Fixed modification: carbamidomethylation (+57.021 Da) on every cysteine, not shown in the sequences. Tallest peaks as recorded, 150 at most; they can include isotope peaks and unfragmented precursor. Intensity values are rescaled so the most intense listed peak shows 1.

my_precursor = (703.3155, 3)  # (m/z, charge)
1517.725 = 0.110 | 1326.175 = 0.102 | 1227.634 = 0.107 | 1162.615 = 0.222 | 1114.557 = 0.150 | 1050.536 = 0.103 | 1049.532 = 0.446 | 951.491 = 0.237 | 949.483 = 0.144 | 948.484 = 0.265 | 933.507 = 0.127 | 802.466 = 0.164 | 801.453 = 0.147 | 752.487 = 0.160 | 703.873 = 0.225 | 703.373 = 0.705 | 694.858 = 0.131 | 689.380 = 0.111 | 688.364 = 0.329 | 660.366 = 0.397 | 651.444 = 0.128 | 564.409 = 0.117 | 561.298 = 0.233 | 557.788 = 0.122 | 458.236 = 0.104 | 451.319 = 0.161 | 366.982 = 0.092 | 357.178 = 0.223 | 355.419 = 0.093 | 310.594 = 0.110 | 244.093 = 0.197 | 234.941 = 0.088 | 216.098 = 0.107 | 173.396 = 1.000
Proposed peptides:
1. M[+15.9949]AFDAFM[+15.9949]EEASSVVTGEVR	weak
Measured neutral mass: 2106.925 Da
Peak annotations: 561.298 -> y5, 660.366 -> y6, 933.507 -> y9

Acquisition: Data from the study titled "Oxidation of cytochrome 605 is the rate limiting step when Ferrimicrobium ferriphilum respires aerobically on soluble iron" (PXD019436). Sampled organism(s): Ferrimicrobium acidiphilum DSM 19497. Recorded for this sample: run type: fraction series; strain: DSM 19497; material: cells; fraction: basic reverse phase fraction 07. The peptides come from proteins digested with trypsin. Acquisition details: instrument Orbitrap Fusion, fragmentation HCD.